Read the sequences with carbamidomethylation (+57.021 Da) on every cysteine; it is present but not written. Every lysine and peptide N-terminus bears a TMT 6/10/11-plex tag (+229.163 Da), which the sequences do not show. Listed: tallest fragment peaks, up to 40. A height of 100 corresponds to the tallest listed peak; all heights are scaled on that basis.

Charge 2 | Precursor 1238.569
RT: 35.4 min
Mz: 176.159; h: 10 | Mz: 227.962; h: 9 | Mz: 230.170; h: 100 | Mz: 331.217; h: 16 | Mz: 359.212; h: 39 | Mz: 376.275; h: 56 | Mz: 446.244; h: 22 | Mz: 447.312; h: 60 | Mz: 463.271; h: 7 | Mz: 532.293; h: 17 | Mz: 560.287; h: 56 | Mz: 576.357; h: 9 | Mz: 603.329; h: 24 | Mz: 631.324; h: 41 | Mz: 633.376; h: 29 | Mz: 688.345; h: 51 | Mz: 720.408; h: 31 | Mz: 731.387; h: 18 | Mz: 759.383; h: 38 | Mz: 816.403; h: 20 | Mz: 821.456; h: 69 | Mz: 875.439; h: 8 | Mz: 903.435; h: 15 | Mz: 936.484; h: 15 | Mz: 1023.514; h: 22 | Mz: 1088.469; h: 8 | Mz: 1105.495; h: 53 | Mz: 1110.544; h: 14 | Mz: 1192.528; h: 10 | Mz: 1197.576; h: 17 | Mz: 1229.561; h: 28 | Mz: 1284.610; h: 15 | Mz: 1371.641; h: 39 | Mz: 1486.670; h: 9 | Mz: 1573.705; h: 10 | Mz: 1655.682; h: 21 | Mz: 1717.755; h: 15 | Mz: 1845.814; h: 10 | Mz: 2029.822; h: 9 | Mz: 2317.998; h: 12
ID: ESNAGAGSSDSSSSSDTSGEAK (firm, 99%)
Mods: only the fixed ones
Molecular formula: C90[13C]8H160N26[15N]2O46
Protein: Heat shock 70 kDa protein cognate 5 (Hsc70-5, P29845)
Residues: 660-681
Organism: Drosophila melanogaster
Stretches of unproven order: none
Fragment assignments:
mz,ion
230.170,cleaved tag
821.456,y6
447.312,y2
376.275,y1
560.287,b3
1105.495,b10
688.345,b5
631.324,b4
1371.641,y12
359.212,b1
759.383,b6
720.408,y5
633.376,y4
1229.561,p-18^2
603.329,a4
1023.514,y8
446.244,b2
1655.682,b16
816.403,b7
731.387,a6
1197.576,y10
532.293,a3
331.217,a1
1717.755,y16
903.435,b8
1284.610,y11
936.484,y7
1110.544,y9
1573.705,y14
1192.528,b11
1845.814,y18
1486.670,y13
576.357,y3
2029.822,b20
875.439,a8
1088.469,b10-17

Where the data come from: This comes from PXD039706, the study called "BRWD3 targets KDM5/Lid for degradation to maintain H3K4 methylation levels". Species sampled: Drosophila melanogaster. The sample: material: embryos; time: 18-24 h after egg laying; extract: anti-HA immunoprecipitation; mixed conditions: BRWD3-HA IP and Oregon-R control IP, 3 replicates each. Proteins were digested with trypsin. The peptide ions were fragmented by HCD; the mass spectrometer was Orbitrap Fusion.